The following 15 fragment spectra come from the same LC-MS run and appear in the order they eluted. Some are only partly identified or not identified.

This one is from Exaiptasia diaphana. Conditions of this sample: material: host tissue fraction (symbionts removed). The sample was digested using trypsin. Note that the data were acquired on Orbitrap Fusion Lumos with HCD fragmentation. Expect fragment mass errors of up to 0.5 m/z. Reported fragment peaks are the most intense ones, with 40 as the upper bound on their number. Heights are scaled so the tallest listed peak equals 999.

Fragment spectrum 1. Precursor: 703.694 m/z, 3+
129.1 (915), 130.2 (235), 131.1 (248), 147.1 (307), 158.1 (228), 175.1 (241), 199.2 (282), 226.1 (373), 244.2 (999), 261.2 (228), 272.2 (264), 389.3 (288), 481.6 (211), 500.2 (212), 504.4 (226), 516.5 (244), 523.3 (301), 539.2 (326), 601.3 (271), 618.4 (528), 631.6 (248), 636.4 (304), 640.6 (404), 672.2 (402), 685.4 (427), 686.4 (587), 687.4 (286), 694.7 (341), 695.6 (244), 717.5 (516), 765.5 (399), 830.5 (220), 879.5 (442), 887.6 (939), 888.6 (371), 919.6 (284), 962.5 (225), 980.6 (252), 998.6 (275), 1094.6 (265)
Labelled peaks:
147.1 y1 +K
261.2 y2 +N
389.3 y3 +K
504.4 y4 +D
618.4 y5 +N
717.5 y6 +V
830.5 y7 +L
887.6 y8 +G
919.6 y16++
272.2 b2 +[Carbamidomethyl]-TI
523.3 b4 +NH
636.4 b5 +L
765.5 b6 +E
879.5 b7 +N
980.6 b8 +T
1094.6 b9 +N
640.6 b11++ +QG
129.1 y1-H2O
601.3 y5-NH3
998.6 y9-NH3
962.5 b8-H2O
631.6 b11-H2O++
244.2 a2
131.1 a1 or y2++
888.6 y8 13C
Call: [Carbamidomethyl]-TINHLENTNQGLVNDKNK (confidence 0.55); or TINH[Carbamidomethyl]LENTNQGLVNDKNK (confidence 0.10)

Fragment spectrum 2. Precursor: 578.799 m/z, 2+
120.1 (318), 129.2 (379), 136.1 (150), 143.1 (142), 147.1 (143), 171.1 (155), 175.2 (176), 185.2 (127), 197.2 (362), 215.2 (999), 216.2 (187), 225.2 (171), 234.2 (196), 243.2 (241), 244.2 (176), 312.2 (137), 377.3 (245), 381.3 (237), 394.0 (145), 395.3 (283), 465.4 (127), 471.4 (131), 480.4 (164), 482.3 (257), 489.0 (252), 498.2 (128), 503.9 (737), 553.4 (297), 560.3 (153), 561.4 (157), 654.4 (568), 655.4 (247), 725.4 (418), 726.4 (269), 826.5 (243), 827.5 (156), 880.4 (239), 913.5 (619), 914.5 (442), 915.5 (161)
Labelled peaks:
147.1 y1 +K
234.2 y2 +S
381.3 y3 +F
482.3 y4 +T
553.4 y5 +A
654.4 y6 +T
725.4 y7 +A
826.5 y8 +T
913.5 y9 +S
243.2 b2 +EL
129.2 y1-H2O
225.2 b2-H2O
312.2 b3-H2O
215.2 a2
120.1 immonium F
655.4 y6 13C
827.5 y8 13C
914.5 y9 13C
Call: ELSTATATFSK at M+1 (confidence 0.99)
Chemical formula: C50H82N12O19 | Monoisotopic mass: 1154.5819 Da | Species: Exaiptasia diaphana

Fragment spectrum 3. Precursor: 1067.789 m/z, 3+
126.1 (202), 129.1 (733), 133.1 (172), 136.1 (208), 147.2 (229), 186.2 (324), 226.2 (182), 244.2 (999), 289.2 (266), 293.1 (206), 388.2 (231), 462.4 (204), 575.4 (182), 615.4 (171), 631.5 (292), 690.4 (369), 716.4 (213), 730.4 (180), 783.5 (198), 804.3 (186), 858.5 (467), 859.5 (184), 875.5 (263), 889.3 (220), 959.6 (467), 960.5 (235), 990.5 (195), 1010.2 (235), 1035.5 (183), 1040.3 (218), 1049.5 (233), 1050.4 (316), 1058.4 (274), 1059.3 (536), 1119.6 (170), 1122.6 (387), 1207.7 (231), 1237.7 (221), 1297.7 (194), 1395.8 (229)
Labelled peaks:
147.2 y1 +K
244.2 y2 +P
631.5 y5 +C[Carbamidomethyl]QV
730.4 y6 +V
858.5 y8 +GA
959.6 y9 +T
1122.6 y10 +Y
1237.7 y11 +D
1395.8 y13 +GT
186.2 b2 +GK
575.4 b5 +C[Carbamidomethyl]TQ
690.4 b6 +D
875.5 b8 +GK
1207.7 b11 +NFA
1040.3 b18++
129.1 y1-H2O
226.2 y2-H2O
783.5 y7-H2O
1119.6 b10-NH3
136.1 immonium Y
859.5 y8 13C
960.5 y9 13C
Call: GKC[Carbamidomethyl]TQDGKNFAC[Carbamidomethyl]DC[Carbamidomethyl]YGTDYTGAVC[Carbamidomethyl]QVPK at M+1 (confidence 0.95)
Chemical formula: C132H202N38O47S4 | Monoisotopic mass: 3199.3467 Da | Species: Exaiptasia diaphana

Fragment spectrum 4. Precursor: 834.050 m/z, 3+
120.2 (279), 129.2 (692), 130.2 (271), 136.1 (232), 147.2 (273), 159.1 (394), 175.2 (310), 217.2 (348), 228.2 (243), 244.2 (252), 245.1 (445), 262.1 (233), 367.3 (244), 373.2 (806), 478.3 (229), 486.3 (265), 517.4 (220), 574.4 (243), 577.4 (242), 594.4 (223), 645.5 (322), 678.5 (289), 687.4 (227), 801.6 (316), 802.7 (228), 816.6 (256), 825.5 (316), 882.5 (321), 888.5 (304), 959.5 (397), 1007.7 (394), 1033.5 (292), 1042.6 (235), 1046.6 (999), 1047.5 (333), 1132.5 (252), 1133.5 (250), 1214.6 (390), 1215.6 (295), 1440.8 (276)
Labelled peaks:
147.2 y1 +K
577.4 y5
678.5 y6 +T
825.5 y7 +F
882.5 y8 +G
1042.6 y9 +C[Carbamidomethyl]
1214.6 y11 +GD
1007.7 y18++
245.1 b2 +DE
373.2 b3 +Q
486.3 b4 +I
129.2 y1-H2O
217.2 a2
120.2 immonium F
1215.6 y11 13C
Call: DEQILDDNKTLGDC[Carbamidomethyl]GFTNQTSK at M+1 (confidence 0.99)
Chemical formula: C102H163N29O42S | Monoisotopic mass: 2498.1231 Da

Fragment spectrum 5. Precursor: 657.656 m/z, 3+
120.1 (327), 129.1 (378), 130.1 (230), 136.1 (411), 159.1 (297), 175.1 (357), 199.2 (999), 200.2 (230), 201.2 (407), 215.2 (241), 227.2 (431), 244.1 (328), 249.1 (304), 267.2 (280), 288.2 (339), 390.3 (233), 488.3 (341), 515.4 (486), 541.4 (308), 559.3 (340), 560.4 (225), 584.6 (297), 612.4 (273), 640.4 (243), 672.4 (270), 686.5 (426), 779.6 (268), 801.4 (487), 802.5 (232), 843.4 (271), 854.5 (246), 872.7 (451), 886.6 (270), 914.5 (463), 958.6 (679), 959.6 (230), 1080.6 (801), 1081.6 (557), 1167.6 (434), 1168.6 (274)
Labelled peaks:
175.1 y1 +R
390.3 y3 +KS
854.5 y7
1080.6 y9 +PE
1167.6 y10 +S
584.6 y10++
686.5 y12++ +GF
779.6 y14++ +GE
872.7 y16++ +AD
227.2 b2 +LI
199.2 a2
120.1 immonium F
1081.6 y9 13C
1168.6 y10 13C
Call: LIADGEGFSPETFTDKSR at M+1 (confidence 0.90)
Chemical formula: C86H132N22O31 | Monoisotopic mass: 1968.9429 Da | Species: Exaiptasia diaphana

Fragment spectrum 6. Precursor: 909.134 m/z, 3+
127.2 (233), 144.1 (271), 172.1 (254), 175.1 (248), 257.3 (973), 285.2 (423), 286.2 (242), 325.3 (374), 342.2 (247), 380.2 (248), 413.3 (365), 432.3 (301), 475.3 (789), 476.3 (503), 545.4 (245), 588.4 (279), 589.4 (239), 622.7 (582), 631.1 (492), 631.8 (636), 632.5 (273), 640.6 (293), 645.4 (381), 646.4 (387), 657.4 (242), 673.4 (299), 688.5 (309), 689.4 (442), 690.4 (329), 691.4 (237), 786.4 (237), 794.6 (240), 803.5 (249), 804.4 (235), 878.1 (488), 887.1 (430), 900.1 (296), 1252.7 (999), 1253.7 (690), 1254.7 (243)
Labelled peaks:
432.3 y4
545.4 y5 +I
673.4 y6 +Q
1252.7 y12
172.1 b1 +[Carbamidomethyl]-N
285.2 b2 +L
342.2 b3 +G
413.3 b4 +A
144.1 a1
257.3 a2
786.4 y7 or b14++
1253.7 y12 13C
Call: [Carbamidomethyl]-NLGALQFTNDDKVPNGPTLQIGNNK (confidence 0.40)

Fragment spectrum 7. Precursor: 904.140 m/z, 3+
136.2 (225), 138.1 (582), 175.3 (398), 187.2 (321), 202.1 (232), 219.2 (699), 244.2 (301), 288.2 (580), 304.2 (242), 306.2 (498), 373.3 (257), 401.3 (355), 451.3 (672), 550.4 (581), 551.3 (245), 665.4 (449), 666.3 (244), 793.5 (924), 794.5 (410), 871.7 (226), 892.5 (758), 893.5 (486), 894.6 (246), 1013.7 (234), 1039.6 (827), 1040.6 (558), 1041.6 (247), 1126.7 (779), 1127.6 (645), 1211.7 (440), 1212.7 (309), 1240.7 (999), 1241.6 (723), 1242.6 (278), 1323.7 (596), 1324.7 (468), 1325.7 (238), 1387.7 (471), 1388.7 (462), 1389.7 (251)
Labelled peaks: nothing assigned
Call: none found

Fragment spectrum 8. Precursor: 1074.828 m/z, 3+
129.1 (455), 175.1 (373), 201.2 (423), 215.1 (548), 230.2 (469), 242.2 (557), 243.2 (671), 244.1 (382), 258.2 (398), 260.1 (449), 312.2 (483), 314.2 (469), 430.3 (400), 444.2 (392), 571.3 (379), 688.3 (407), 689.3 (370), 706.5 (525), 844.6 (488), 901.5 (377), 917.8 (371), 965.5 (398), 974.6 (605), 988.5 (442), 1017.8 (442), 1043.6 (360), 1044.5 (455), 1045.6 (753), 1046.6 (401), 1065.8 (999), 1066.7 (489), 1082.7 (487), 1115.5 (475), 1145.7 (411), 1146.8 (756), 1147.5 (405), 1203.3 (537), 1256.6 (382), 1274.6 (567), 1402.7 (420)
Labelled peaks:
175.1 y1 +R
965.5 y8
1017.8 y17++
1146.8 y19++ +EE
1203.3 y20++ +I
243.2 b2 +LE
688.3 b6
215.1 a2
Call: LEQSDDEIEEQNTEIQNLKDELTM[Oxidation]GQR at M+1 (confidence 0.35); or LEQSDDEIEEQNTEIQN[Deamidated]LKDELTM[Oxidation]GQR (confidence 0.10); or LEQSDDEIEEQN[Deamidated]TEIQNLKDELTM[Oxidation]GQR (confidence 0.05); or LEQSDDEIEEQNTEIQ[Deamidated]NLKDELTM[Oxidation]GQR (confidence 0.05)

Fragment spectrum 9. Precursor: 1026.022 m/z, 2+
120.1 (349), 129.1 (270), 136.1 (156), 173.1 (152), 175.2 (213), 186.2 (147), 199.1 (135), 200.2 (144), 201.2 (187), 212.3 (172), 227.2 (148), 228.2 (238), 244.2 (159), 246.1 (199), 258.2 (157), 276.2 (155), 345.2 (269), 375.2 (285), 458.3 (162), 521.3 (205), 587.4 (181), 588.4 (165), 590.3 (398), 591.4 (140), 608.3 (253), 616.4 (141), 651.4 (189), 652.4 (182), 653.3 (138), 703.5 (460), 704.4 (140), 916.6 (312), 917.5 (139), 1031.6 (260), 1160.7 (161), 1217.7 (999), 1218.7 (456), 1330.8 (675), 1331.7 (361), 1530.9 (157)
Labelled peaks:
175.2 y1 +R
345.2 y3 +AV
458.3 y4 +L
616.4 y6 +SA
703.5 y7 +S
916.6 y9 +NV
1031.6 y10 +D
1160.7 y11 +E
1217.7 y12 +G
1330.8 y13 +L
1530.9 y15 +SI
246.1 b2 +[Carbamidomethyl]-ST
521.3 b4 +FQ
608.3 b5 +S
228.2 b2-H2O
375.2 b3-H2O
590.3 b5-H2O
120.1 immonium F
591.4 b5-H2O 13C
917.5 y9 13C
1218.7 y12 13C
1331.7 y13 13C
Call: [Carbamidomethyl]-STFQSILGEDNVSSALAVR (confidence 0.65)

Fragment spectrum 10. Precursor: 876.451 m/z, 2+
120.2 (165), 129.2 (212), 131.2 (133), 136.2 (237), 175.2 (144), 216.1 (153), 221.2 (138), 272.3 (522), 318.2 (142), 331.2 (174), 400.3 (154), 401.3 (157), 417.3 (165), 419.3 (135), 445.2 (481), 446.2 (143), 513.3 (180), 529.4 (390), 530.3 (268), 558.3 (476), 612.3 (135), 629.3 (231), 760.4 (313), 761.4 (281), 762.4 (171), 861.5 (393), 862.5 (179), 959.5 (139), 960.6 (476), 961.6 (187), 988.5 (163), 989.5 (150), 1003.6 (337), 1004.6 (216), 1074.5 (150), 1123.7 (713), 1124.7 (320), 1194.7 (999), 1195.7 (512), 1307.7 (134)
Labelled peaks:
175.2 y1 +R
272.3 y2 +P
401.3 y3 +E
760.4 y6 +FVL
861.5 y7 +T
960.6 y8 +V
1123.7 y9 +Y
1194.7 y10 +A
1307.7 y11 +I
216.1 b2 +[Carbamidomethyl]-TG
331.2 b3 +D
445.2 b4 +N
558.3 b5 +I
629.3 b6 +A
612.3 b6-NH3
131.2 a1
417.3 a4
120.2 immonium F
136.2 immonium Y
446.2 b4 13C
862.5 y7 13C
961.6 y8 13C
1124.7 y9 13C
1195.7 y10 13C
Call: [Carbamidomethyl]-TGDNIAYVTFVLEPR (confidence 0.70)

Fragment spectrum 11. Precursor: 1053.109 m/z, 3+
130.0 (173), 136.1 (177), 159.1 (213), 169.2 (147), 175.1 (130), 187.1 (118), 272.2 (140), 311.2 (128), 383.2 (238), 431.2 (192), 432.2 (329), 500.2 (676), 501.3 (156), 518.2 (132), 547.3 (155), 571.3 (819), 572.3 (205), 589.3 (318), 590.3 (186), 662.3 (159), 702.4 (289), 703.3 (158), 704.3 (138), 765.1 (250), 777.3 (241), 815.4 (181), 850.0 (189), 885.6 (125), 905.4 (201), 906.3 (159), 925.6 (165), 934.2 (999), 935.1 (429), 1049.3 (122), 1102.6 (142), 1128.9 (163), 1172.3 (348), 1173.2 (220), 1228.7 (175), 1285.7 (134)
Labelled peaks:
175.1 y1 +R
272.2 y2 +P
432.2 y3 +C[Carbamidomethyl]
547.3 y4 +D
662.3 y5 +D
777.3 y6 +D
905.4 y7 +K
765.1 y12++
850.0 y14++ +GI
885.6 y15++ +A
934.2 y16++ +P
1128.9 y19++ +C[Carbamidomethyl]ND
1172.3 y20++ +S
1228.7 y21++ +L
431.2 b3 +C[Pyro-carbamidomethyl]TW
518.2 b4 +S
589.3 b5 +A
702.4 b6 +L
815.4 b7 +L
500.2 b4-H2O
571.3 b5-H2O
136.1 immonium Y
159.1 immonium W
501.3 b4-H2O 13C
572.3 b5-H2O 13C
703.3 b6 13C
Call: C[Pyro-carbamidomethyl]TWSALLSC[Carbamidomethyl]NDPAGIYNSC[Carbamidomethyl]VKDDDC[Carbamidomethyl]PR (confidence 0.55)

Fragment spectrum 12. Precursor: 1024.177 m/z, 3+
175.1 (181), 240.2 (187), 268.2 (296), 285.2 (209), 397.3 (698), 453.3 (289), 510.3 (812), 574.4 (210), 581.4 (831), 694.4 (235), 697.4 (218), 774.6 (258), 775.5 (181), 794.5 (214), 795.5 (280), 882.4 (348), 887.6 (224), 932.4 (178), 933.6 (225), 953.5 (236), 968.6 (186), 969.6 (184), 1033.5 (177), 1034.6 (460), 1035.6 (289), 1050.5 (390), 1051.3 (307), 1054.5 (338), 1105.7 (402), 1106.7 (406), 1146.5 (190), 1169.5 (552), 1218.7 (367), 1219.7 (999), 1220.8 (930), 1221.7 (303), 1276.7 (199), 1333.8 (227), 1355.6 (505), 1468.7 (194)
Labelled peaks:
574.4 y5
774.6 y7 +TV
887.6 y8 +I
1034.6 y9 +F
1105.7 y10 +A
285.2 b3 +ARG
932.4 b8
1033.5 b9 +T
1146.5 b10 +I
268.2 b3-NH3
953.5 y19-NH3++ or y19-H2O++
1035.6 y9 13C
Call: ARGDM[Oxidation]EQQTIEGASTSDAVAFITVVQSLK at M+2 (confidence 0.90)
Chemical formula: C129H214N36O48S | Monoisotopic mass: 3067.5132 Da

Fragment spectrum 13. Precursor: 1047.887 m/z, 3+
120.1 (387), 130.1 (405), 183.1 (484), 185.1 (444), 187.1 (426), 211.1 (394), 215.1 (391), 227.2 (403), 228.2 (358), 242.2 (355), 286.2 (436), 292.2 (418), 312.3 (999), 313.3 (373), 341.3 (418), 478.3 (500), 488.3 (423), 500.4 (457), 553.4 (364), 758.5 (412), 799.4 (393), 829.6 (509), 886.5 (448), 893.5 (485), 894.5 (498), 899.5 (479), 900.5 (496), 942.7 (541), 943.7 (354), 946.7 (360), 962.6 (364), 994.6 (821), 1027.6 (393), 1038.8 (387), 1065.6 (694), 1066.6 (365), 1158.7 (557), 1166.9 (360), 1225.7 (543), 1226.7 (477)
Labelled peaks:
478.3 y4
893.5 y9
994.6 y10 +T
1065.6 y11 +A
1225.7 y12 +C[Carbamidomethyl]
185.1 b2 +AL
1038.8 b19++
899.5 b9-H2O
900.5 b9-NH3
120.1 immonium F
1066.6 y11 13C
1226.7 y12 13C
Call: ALYQLGLTGIPIYNVNNAC[Carbamidomethyl]ATGSSALFLAK at M+1 (confidence 0.60)

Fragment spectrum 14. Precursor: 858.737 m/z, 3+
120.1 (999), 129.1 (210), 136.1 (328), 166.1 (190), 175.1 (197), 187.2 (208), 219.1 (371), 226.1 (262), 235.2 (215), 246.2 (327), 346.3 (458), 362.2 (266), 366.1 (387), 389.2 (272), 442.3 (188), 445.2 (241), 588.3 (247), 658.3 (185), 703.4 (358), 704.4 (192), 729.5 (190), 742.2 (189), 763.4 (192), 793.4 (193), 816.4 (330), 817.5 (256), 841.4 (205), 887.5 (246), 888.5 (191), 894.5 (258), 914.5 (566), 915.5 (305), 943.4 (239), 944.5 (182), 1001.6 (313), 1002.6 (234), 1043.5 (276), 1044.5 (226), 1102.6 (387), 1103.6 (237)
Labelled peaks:
175.1 y1 +R
246.2 y2 +A
588.3 y5 +NID
703.4 y6 +D
816.4 y7 +L
887.5 y8 +A
1001.6 y9 +N
1102.6 y10 +T
235.2 a2
120.1 immonium F
136.1 immonium Y
704.4 y6 13C
1002.6 y9 13C
1103.6 y10 13C
Call: VYDDTFFEALN[Deamidated]GVTNALDNIDAR (confidence 0.35)

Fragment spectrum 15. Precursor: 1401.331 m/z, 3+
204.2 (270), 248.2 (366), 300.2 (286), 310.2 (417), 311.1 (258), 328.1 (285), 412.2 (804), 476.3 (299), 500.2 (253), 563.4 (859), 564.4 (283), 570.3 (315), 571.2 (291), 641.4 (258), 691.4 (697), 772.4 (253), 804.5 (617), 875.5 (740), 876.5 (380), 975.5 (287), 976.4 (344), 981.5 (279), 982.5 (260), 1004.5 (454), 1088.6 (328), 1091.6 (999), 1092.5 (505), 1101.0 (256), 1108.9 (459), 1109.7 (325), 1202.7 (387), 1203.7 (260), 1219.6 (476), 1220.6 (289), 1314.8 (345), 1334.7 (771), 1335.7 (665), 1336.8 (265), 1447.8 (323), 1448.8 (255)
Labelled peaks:
248.2 y2 +TK
476.3 y4 +DI
563.4 y5 +S
691.4 y6 +Q
804.5 y7 +L
875.5 y8 +A
1004.5 y9 +E
1091.6 y10 +S
1219.6 y11 +Q
1334.7 y12 +D
1447.8 y13 +L
1108.9 y20++
300.2 b2 +WI
500.2 b4 +AE
975.5 b8
1088.6 b9 +L
1202.7 b10 +N
564.4 y5 13C
876.5 y8 13C
1092.5 y10 13C
1203.7 b10 13C
1220.6 y11 13C
1335.7 y12 13C
1448.8 y13 13C
Call: WIAEVNDFLNDQEPAAGDPETLEAQLDQSEALQSDITK at M+1 (confidence 0.85)
Chemical formula: C181H278N46O69 | Monoisotopic mass: 4199.9659 Da